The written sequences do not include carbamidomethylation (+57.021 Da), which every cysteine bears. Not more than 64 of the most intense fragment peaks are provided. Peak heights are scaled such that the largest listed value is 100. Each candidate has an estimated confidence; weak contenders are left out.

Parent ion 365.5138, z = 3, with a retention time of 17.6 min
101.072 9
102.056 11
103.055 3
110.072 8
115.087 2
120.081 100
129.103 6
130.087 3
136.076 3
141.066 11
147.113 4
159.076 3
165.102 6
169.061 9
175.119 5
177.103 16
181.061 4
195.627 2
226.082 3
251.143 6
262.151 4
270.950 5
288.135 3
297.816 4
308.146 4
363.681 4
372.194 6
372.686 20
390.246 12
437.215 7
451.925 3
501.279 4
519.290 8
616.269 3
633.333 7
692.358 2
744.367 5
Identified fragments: 101.072 (imm. Q), 102.056 (a1+), 120.081 (imm. F), 129.103 (y1-H2O+), 130.087 (y1-NH3+), 147.113 (y1+), 159.076 (a2+), 169.061 (b2-H2O+), 195.627 (y3++), 251.143 (y4-H2O++), 372.194 (y6-H2O++), 372.686 (y6-NH3++), 390.246 (y3+), 501.279 (y4-H2O+), 519.290 (y4+), 633.333 (y5+), 744.367 (y6-NH3+)
Proposed sequence: EGFQNESRK
P(correct): 98%
Error: +4.0 ppm; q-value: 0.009; Neutral mass: 1093.520 Da

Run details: The biological material was derived from Equus caballus. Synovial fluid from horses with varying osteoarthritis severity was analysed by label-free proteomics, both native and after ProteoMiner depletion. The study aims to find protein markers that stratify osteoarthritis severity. Sample details: material: synovial fluid; extract: ProteoMiner depleted. The digestion used trypsin. The mass spectrometer used for acquisition was Q Exactive.